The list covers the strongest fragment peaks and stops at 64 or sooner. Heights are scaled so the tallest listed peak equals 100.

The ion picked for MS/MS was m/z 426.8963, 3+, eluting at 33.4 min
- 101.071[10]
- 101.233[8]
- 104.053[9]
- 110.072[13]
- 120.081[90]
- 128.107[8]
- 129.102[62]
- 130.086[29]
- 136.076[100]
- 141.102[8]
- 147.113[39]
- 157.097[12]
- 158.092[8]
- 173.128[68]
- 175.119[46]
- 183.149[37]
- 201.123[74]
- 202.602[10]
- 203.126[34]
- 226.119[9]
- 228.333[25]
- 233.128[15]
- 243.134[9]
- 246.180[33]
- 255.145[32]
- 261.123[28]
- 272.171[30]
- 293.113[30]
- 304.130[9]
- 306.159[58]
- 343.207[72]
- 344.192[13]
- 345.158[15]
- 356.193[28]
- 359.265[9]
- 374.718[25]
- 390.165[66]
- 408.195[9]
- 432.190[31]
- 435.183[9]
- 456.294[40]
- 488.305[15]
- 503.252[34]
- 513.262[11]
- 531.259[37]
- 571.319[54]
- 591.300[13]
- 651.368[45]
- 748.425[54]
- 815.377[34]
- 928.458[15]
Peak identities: 104.053 -> imm. M, 129.102 -> y1-H2O, 130.086 -> y1-NH3, 136.076 -> imm. Y, 147.113 -> y1, 226.119 -> b2-H2O, 246.180 -> y2, 359.265 -> y3, 374.718 -> y6++, 390.165 -> PYE internal, 432.190 -> b4, 488.305 -> y4, 503.252 -> PYEI internal, 531.259 -> b5, 651.368 -> y5, 748.425 -> y6
Best match: DKGMVPYEIVK
Probability: 0.99
Modifications: none; Molecular formula: C58H95N13O17S; Matched intensity: 38%; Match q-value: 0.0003; Stretches of unproven order: D1-M4

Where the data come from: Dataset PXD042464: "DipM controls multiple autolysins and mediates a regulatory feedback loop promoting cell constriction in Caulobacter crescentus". The biological material was derived from Caulobacter vibrioides. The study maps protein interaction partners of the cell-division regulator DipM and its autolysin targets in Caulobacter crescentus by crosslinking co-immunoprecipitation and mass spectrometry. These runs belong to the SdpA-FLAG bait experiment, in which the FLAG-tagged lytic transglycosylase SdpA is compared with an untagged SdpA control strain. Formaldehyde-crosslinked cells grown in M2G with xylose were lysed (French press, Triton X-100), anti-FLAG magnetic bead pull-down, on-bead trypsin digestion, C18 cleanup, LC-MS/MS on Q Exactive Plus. Experimental condition: strain: NA1000 derivative; material: cells; extract: anti-FLAG co-immunoprecipitation after formaldehyde crosslinking. Protease for the digest: trypsin. These are HCD spectra acquired on Q Exactive Plus.